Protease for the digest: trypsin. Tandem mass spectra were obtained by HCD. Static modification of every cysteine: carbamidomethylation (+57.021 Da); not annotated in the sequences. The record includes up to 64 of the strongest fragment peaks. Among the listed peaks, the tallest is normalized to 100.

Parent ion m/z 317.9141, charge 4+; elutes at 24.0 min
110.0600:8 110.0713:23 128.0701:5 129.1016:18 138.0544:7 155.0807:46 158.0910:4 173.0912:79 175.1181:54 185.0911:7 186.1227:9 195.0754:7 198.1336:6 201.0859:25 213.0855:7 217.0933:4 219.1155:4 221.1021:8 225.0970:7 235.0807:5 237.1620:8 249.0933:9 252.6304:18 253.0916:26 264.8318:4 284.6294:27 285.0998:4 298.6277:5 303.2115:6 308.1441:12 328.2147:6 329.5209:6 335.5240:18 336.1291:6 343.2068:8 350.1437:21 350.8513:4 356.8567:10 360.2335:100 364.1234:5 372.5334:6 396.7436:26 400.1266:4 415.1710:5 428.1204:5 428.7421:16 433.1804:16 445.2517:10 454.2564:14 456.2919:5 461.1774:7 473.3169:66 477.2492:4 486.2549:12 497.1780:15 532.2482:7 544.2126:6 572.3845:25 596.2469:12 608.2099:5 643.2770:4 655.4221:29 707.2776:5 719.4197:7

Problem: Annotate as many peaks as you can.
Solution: 175.1181 y1 +R | 303.2115 y2 +K | 360.2335 y3 +G | 473.3169 y4 +L | 237.1620 y4(2+) | 572.3845 y5 +V | 719.4197 y6 +M[+15.9949] | 428.7421 y7(2+) +H | 486.2549 y8(2+) +D | 356.8567 y9(3+) +P | 201.0859 b2 +AE | 158.0910 y1-NH3 | 343.2068 y3-NH3 | 456.2919 y4-NH3 | 655.4221 y6-CH4SO | 396.7436 y7-CH4SO(2+) | 454.2564 y8-CH4SO(2+) | 477.2492 y8-H2O(2+) | 173.0912 a2 | 185.0911 int PD-CO | 186.1227 int GK | 213.0855 int PD | 225.0970 int DH-CO | 253.0916 int DH | 285.0998 int HM[+15.9949] | 350.1437 int PDH | 400.1266 int DHM[+15.9949] | 497.1780 int PDHM[+15.9949] | 596.2469 int PDHM[+15.9949]V | 110.0713 imm H

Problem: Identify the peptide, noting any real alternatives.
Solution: AEPDHM[+15.9949]VLGKR (secure, 99%)

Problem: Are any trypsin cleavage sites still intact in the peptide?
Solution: 1: after K10.

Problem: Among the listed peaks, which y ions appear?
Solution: y1, y2, y3, y4, y5, y6, y7, y8 and y9.